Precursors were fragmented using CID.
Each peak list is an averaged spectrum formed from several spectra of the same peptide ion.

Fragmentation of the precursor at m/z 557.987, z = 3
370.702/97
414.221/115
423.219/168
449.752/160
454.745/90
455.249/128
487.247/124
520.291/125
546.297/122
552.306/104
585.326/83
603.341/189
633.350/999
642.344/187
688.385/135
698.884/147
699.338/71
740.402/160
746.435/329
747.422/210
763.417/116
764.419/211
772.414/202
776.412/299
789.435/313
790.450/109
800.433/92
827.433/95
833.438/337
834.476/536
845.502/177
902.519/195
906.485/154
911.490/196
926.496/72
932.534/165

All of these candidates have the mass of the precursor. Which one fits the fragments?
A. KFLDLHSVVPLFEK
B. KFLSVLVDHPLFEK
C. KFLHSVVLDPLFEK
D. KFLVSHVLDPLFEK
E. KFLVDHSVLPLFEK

E

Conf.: 99%
Labelled peaks: 370.702 is b6^2, 414.221 is b7^2, 423.219 is y3, 454.745 is b8-H2O^2, 455.249 is b8-NH3^2, 487.247 is internal PLFE, 520.291 is b9^2, 552.306 is precursor-NH3^3, 585.326 is b5-H2O, 603.341 is b5, 633.350 is y5, 642.344 is y11^2, 698.884 is b12^2, 740.402 is b6, 746.435 is y6, 763.417 is b13^2, 772.414 is y13^2, 827.433 is b7, 845.502 is y7, 926.496 is b8, 932.534 is y8